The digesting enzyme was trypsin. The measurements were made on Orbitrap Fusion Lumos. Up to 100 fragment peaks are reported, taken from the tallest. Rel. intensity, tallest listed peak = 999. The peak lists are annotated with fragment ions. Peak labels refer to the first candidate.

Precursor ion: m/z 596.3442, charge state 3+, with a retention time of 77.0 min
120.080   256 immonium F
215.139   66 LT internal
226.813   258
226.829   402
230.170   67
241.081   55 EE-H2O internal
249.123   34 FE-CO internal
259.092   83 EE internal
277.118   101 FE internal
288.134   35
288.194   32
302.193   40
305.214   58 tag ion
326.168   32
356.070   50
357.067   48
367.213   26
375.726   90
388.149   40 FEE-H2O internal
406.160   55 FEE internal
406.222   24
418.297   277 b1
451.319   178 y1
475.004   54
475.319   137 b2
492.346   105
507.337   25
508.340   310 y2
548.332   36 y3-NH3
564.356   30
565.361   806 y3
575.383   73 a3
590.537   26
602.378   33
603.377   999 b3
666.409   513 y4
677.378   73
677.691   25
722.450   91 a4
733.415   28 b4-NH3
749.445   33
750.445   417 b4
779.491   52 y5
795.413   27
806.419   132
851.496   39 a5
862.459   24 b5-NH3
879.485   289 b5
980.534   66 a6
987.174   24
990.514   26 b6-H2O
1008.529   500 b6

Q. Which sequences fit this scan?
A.
#1 (tmtpro)-LGQFEELTGGK(tmtpro) [0.99]

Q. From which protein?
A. ATP-dependent RNA helicase (dbpA, Q6MN67), residues 396 to 406.